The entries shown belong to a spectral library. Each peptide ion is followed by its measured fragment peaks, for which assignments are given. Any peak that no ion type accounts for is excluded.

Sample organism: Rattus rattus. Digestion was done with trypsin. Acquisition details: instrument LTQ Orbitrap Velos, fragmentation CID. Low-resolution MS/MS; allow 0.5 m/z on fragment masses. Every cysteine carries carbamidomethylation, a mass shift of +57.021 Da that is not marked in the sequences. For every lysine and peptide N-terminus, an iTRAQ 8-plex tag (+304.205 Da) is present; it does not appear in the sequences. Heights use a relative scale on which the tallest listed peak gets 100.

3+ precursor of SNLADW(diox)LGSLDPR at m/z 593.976
-----
- 175.1 (3) = y1
- 272.2 (100) = y2
- 387.3 (28) = y3
- 388.3 (3) = y3 isotope
- 392.4 (4) = b1
- 500.3 (16) = y4
- 501.3 (4) = y4 isotope
- 506.3 (9) = b2
- 512.4 (44) = b6(2+)
- 545.7 (5) = y9(2+)
- 597.5 (14) = b8(2+)
- 619.4 (16) = b3
- 620.5 (3) = b3 isotope
- 632.0 (35) = b9-18(2+)
- 641.0 (32) = b9(2+)
- 644.4 (74) = y6
- 645.4 (19) = y6 isotope
- 688.6 (64) = b10-18(2+)
- 690.5 (16) = b4
- 691.4 (3) = b4 isotope
- 697.6 (16) = b10(2+)
- 739.4 (4) = y7-18
- 746.2 (72) = b11-18(2+)
- 755.1 (39) = b11(2+)
- 757.5 (6) = y7
- 805.5 (8) = b5
- 806.5 (2) = b5 isotope
- 1023.6 (41) = b6
- 1024.5 (14) = b6 isotope
- 1072.5 (3) = y9-18
- 1073.7 (1) = y9-18 isotope
- 1090.5 (3) = y9
- 1091.7 (1) = y9 isotope
- 1136.6 (7) = b7
- 1137.6 (4) = b7 isotope
- 1262.6 (8) = b9-18
-----
How sure: fairly confident